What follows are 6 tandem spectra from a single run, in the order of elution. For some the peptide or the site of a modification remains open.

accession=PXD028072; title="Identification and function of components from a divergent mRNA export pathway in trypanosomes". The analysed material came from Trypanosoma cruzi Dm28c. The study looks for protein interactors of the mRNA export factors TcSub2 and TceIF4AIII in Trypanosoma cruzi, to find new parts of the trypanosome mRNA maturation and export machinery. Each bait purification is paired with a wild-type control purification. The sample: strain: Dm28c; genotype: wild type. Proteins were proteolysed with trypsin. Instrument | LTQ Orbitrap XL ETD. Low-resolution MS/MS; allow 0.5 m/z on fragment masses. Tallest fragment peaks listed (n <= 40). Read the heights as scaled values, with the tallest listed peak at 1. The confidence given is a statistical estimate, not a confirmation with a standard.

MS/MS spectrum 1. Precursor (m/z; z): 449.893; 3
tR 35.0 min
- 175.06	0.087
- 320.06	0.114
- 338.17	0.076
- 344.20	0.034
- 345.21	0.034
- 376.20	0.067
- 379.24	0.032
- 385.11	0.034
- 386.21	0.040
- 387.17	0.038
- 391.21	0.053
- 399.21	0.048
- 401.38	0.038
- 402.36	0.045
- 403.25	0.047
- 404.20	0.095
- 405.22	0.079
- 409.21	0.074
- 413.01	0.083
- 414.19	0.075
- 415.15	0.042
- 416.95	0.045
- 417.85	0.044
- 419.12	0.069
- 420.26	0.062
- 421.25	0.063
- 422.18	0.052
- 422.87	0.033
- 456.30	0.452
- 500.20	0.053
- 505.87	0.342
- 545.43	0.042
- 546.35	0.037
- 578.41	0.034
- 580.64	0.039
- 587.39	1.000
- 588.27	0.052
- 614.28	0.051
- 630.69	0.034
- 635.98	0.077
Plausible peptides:
  SSYVPSLNTSHR, 99%
Explained intensity: 58%; Backbone bonds with an ion: 5 of 11; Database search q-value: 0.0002; Precursor neutral mass: 1346.657 Da
Fragment annotation: 175.06 -> y1 or b2; 320.06 -> b3-H2O; 338.17 -> b3; 399.21 -> y3; 456.30 -> y8^2; 500.20 -> y4; 505.87 -> y9^2; 587.39 -> y10^2 or b11^2; 614.28 -> y5

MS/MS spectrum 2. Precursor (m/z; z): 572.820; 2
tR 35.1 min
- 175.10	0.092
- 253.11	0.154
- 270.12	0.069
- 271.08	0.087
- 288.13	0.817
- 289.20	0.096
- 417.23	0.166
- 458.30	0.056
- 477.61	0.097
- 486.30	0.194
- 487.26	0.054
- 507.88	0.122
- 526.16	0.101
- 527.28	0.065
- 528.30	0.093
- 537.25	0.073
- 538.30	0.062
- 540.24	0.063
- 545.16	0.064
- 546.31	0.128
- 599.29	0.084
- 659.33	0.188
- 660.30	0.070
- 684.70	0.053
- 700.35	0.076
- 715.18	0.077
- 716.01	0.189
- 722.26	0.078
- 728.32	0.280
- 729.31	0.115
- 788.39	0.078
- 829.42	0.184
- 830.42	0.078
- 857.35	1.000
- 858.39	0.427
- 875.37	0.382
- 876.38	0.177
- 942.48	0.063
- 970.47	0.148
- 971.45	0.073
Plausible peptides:
  LRSEIEELR, 99%
Explained intensity: 80%; Backbone bonds with an ion: 7 of 8; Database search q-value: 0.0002; Precursor neutral mass: 1143.625 Da
Fragment annotation: 175.10 -> y1; 253.11 -> b2-NH3; 271.08 -> y2-NH3; 288.13 -> y2; 417.23 -> y3; 458.30 -> a4; 486.30 -> b4; 487.26 -> b4 M+1; 528.30 -> y4-H2O; 546.31 -> y4; 599.29 -> b5; 659.33 -> y5; 660.30 -> y5 M+1; 700.35 -> a6; 728.32 -> b6; 729.31 -> b6 M+1; 788.39 -> y6; 829.42 -> a7; 857.35 -> b7; 858.39 -> b7 M+1; 875.37 -> y7; 876.38 -> y7 M+1; 942.48 -> a8; 970.47 -> b8; 971.45 -> b8 M+1

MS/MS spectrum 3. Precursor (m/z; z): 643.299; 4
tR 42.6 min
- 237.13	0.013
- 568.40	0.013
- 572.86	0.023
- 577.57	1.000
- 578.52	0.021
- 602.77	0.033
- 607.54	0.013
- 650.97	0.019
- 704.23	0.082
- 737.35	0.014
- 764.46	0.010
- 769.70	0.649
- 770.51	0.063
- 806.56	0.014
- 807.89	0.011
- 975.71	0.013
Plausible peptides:
  YTPVC(cam)PTHMEGIGNATTGLEHER, 60%
Precursor neutral mass: 2569.167 Da
Fragment annotation: 704.23 -> y19^3; 769.70 -> y21^3

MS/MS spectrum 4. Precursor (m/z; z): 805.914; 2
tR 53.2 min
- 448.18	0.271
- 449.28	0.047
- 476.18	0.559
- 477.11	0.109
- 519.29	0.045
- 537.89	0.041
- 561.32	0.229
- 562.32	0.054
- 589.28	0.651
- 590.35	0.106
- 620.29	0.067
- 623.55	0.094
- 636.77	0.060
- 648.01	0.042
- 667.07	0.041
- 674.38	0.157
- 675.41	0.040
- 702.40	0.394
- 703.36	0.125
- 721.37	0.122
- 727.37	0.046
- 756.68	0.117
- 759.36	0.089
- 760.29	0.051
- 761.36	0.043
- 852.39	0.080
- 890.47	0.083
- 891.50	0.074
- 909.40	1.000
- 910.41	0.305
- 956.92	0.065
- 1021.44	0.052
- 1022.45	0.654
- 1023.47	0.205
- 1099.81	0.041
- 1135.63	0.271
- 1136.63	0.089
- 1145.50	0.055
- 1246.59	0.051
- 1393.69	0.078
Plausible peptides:
  (pyro)-QLGGHLIGMTTATEAK, 99%
Explained intensity: 87%; Backbone bonds with an ion: 10 of 15; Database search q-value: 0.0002; Precursor neutral mass: 1609.813 Da
Fragment annotation: 448.18 -> y4; 449.28 -> y4 M+1; 476.18 -> b5; 477.11 -> b5 M+1; 519.29 -> y5; 561.32 -> a6; 589.28 -> b6; 590.35 -> b6 M+1; 620.29 -> y6; 636.77 -> y12^2; 674.38 -> a7; 702.40 -> b7; 721.37 -> y7; 759.36 -> b8; 760.29 -> b8 M+1; 852.39 -> y8; 890.47 -> b9; 909.40 -> y9; 910.41 -> y9 M+1; 1022.45 -> y10; 1023.47 -> y10 M+1; 1135.63 -> y11; 1136.63 -> y11 M+1; 1145.50 -> b12-H2O; 1246.59 -> b13-H2O; 1393.69 -> b14

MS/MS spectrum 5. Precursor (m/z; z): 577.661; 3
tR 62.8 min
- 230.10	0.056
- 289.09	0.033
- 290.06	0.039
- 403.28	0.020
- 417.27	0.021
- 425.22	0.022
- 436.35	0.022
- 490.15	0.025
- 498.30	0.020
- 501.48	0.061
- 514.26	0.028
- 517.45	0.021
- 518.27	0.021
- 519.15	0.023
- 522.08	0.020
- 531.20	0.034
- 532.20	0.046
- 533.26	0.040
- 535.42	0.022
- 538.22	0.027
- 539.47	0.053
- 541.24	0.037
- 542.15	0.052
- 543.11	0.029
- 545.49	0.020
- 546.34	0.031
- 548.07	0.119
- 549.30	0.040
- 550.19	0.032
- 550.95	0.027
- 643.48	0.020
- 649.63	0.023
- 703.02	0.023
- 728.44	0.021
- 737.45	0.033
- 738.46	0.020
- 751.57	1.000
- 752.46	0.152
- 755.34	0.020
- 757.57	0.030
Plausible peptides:
  TQPLVDPLLHVLEEK, 85%
Explained intensity: 45%; Backbone bonds with an ion: 2 of 14; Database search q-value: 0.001; Precursor neutral mass: 1729.961 Da
Fragment annotation: 230.10 -> b2; 703.02 -> y12^2; 751.57 -> y13^2 or b7

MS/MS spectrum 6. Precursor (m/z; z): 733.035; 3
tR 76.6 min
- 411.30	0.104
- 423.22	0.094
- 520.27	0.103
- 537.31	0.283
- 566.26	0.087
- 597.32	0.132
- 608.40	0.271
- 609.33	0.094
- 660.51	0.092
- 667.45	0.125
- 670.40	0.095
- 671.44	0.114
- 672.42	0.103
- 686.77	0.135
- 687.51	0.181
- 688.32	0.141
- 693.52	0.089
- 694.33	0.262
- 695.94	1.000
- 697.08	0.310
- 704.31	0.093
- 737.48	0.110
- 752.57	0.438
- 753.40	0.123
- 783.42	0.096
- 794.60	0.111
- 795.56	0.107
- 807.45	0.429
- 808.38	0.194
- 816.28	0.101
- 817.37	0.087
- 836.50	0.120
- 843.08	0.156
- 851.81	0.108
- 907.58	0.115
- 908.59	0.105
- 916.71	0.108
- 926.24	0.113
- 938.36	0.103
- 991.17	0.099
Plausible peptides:
  AEFFAQLPQISEDLANTFR, 90%
Explained intensity: 50%; Backbone bonds with an ion: 7 of 18; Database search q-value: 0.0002; Precursor neutral mass: 2196.083 Da
Fragment annotation: 423.22 -> y3; 520.27 -> y4-NH3; 537.31 -> y4; 566.26 -> b5; 608.40 -> y5; 609.33 -> y5 M+1; 694.33 -> b6; 695.94 -> y12^2; 752.57 -> y13^2; 807.45 -> b7; 808.38 -> b7 M+1; 836.50 -> y7